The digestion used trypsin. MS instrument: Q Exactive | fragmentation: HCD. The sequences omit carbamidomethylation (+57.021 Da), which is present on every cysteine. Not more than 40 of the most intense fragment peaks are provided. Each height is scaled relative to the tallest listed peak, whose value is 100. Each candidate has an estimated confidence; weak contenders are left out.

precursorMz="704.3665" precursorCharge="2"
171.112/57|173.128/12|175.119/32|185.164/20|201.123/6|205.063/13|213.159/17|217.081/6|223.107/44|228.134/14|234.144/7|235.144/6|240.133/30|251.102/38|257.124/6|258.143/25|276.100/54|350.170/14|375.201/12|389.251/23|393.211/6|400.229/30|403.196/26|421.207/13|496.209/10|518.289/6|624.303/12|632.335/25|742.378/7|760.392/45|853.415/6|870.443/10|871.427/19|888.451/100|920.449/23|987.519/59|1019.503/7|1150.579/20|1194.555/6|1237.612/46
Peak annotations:
* 888.45 = y7
* 987.52 = y8
* 171.11 = b2
* 1237.61 = y10
* 760.39 = y6
* 223.11 = int(SY-CO)
* 251.10 = int(SY)
* 175.12 = y1
* 240.13 = b3-H2O
* 403.20 = b4-H2O
* 632.34 = y5
* 258.14 = b3
* 389.25 = y3
* 1150.58 = y9
* 871.43 = y7-NH3
* 350.17 = int(VSY)
* 228.13 = int(VQ)
* 421.21 = b4
* 870.44 = y7-H2O
* 742.38 = y6-H2O
* 257.12 = int(QQ)
* 393.21 = a4
* 518.29 = y4
Best candidate: AVSYVQQNELTR
How sure: 0.99
Next best: n/a
Mods: none | Calculated monoisotopic mass: 1406.7154 Da | Error: +2.2 ppm | Share of listed intensity explained: 73% | Cleavages seen: 9 of 11 | Neutral mass: 1406.718 Da | Order not fixed by the main ion series: A1-V2, L10-T11